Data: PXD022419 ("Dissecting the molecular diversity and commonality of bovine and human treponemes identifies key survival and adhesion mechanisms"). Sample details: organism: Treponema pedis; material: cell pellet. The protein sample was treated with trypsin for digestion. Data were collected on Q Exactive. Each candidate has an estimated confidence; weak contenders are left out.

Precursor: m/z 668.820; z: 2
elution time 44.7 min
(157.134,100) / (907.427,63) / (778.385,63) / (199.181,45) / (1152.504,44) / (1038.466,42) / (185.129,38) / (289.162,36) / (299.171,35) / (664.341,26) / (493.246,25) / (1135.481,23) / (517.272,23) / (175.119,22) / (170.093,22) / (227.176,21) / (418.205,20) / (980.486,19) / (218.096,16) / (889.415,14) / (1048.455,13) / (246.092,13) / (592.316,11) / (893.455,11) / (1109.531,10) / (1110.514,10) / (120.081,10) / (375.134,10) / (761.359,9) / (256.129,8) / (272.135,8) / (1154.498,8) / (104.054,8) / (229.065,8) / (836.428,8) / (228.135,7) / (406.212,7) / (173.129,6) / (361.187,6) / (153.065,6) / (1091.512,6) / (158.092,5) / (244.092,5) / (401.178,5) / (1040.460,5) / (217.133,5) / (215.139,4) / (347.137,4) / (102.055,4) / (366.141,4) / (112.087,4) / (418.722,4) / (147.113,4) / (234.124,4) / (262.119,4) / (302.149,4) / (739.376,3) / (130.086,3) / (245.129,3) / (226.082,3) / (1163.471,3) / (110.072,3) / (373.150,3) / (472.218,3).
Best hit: AINMENFVENR (prob. 0.99)
Cleavages seen: 9 of 10; Observed mass: 1335.625 Da
What each peak is: 175.119 -> y1, 289.162 -> y2, 418.205 -> y3, 517.272 -> y4, 664.341 -> y5, 778.385 -> y6, 907.427 -> y7, 1038.466 -> y8, 1152.504 -> y9, 185.129 -> b2, 299.171 -> b3, 158.092 -> y1-17, 272.135 -> y2-17, 401.178 -> y3-17, 761.359 -> y6-17, 889.415 -> y7-18, 1135.481 -> y9-17, 157.134 -> a2, 218.096 -> int. NM-28, 226.082 -> int. EN-18, 228.135 -> int. IN, 234.124 -> int. NF-28, 244.092 -> int. EN, 246.092 -> int. NM, 262.119 -> int. NF, 361.187 -> int. NFV, 375.134 -> int. NME, 102.055 -> immonium E, 104.054 -> immonium M, 112.087 -> immonium R-17, 120.081 -> immonium F
Another precursor seems to contribute: ILESGPFVSC(cam)VK/2 at m/z 668.35, with 147.113 -> y1, 227.176 -> b2, 406.212 -> y3, 493.246 -> y4, 592.316 -> y5, 739.376 -> y6, 836.428 -> y7, 893.455 -> y8, 980.486 -> y9, 1109.531 -> y10